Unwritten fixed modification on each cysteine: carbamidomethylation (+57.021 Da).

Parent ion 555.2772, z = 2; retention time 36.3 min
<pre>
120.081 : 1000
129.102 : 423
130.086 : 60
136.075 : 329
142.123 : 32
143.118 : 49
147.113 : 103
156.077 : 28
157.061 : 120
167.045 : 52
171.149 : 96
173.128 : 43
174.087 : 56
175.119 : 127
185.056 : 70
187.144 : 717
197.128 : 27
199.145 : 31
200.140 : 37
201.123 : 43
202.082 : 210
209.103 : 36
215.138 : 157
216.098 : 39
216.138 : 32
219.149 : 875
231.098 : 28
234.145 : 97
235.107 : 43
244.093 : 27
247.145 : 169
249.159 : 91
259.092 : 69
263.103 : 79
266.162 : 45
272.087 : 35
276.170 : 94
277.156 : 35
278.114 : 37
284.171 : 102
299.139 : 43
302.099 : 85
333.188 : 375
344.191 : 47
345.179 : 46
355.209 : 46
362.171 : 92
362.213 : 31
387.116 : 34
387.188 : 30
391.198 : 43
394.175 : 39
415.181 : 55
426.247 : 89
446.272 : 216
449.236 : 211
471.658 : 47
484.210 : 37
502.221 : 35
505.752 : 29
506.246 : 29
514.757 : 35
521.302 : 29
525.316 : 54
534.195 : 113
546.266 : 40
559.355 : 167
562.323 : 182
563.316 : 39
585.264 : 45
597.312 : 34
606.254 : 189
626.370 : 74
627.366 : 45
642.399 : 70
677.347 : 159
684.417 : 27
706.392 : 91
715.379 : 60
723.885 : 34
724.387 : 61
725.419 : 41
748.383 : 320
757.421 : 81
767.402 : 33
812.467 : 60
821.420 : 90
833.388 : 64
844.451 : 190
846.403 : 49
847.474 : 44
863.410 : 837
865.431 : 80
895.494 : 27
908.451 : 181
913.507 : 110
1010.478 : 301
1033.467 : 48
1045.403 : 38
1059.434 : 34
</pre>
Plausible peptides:
* VFDADLSQSK 0.99
PTMs: none | Chemical formula: C48H76N12O18 | Precursor error: -0.2 ppm | Bond coverage: 8 of 9 | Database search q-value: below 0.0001 | From protein: Apolipoprotein Ba (apoba, A0A8C4DSJ0) | Organism: Dicentrarchus labrax | Order not shown by the fragments: S7-Q8
Matched peaks: 120.08 (immonium F) | 129.10 (y1-H2O) | 130.09 (y1-NH3) | 147.11 (y1) | 216.14 (y2-H2O) | 219.15 (a2) | 234.15 (y2) | 247.15 (b2) | 302.10 (internal DAD) | 344.19 (y3-H2O) | 345.18 (y3-NH3) | 362.17 (b3) | 387.19 (internal ADLS) | 415.18 (internal DADL) | 449.24 (y4) | 562.32 (y5) | 677.35 (y6) | 748.38 (y7) | 863.41 (y8) | 1010.48 (y9)
Likely co-fragmented peptide: SNSDM[Oxidation]LIGTR (2+, m/z 555.27): 175.12 (y1) | 202.08 (b2) | 333.19 (y3) | 446.27 (y4) | 559.36 (y5) | 706.39 (y6) | 821.42 (y7) | 908.45 (y8)

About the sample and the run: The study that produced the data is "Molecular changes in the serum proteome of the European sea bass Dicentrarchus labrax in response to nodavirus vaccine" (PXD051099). The sample was obtained from Dicentrarchus labrax. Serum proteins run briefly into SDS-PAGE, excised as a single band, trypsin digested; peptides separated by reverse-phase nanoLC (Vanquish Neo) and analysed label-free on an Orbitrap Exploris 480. Experimental condition: material: blood serum. Digestion enzyme: trypsin. The spectra were recorded on Orbitrap Exploris 480.